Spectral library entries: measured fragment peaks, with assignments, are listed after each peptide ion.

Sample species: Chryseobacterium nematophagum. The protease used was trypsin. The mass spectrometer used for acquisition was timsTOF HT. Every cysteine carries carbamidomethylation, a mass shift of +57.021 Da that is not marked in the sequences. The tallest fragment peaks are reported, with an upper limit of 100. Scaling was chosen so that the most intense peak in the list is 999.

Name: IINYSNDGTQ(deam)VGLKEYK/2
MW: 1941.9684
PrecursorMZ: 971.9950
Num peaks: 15
341.217 15 b3
567.323 13 y4
591.317 14 b5
737.415 15 y6
737.425 20
820.390 21 b7
963.473 15 prec-NH3^2
963.489 14
1123.606 19 y10
1439.707 17 y13
1602.764 21 y14
1716.806 59 y15
1829.883 18 y16
1925.949 33
1942.981 999 prec
Estimated probability: 90%

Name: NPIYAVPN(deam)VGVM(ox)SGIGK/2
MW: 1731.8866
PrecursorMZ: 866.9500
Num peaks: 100
308.160 74 b3-NH3
325.185 102 b3
325.190 102
328.221 44
329.182 43
400.215 49
401.242 32
427.291 48
429.218 32
447.263 51 internal IYAV
488.250 184 b4
488.261 63
500.289 57
542.262 118 b5-NH3
544.309 96 y6-CH4SO
544.317 30 internal PIYAV
559.289 580 b5
564.790 31
572.311 30
589.284 63
590.313 140
590.327 29
597.334 31
608.302 51 y6
613.333 62
630.362 173 a6
641.333 49 b6-NH3
654.965 63
657.365 30
658.357 693 b6
667.664 29
701.385 40
702.319 85
731.416 30
735.470 32
753.946 33
755.400 29 b7
758.389 51
764.398 98 y8
767.351 61
773.416 32
803.435 72
816.896 30
824.430 32
849.926 43
852.392 36
858.444 61 prec-NH3^2
863.467 76 y9
872.417 56
918.506 34
924.933 41
928.431 60
933.470 30
969.508 39 b9
972.456 42
978.493 49 y10
980.495 30
986.766 33
1001.431 31
1011.539 86
1016.520 44
1016.534 73
1026.520 31 b10
1055.537 29
1056.532 37
1074.495 45
1075.549 997 y11
1076.428 51
1077.541 65
1127.598 40
1141.579 36
1142.547 39
1148.597 30
1149.561 30
1173.612 155
1244.647 195
1261.616 111
1302.621 34
1319.677 48
1332.648 59
1332.678 33
1390.693 51 y14-H2O
1404.656 33
1404.712 37
1408.702 120 y14
1415.630 58
1467.790 42
1477.641 60
1489.700 85
1516.743 75
1520.800 47
1586.771 59 b16
1618.860 51 y16
1669.824 39
1713.905 56
1714.763 55
1714.836 132
1732.889 999 prec
1734.708 51
1734.843 530
Estimated probability: 99%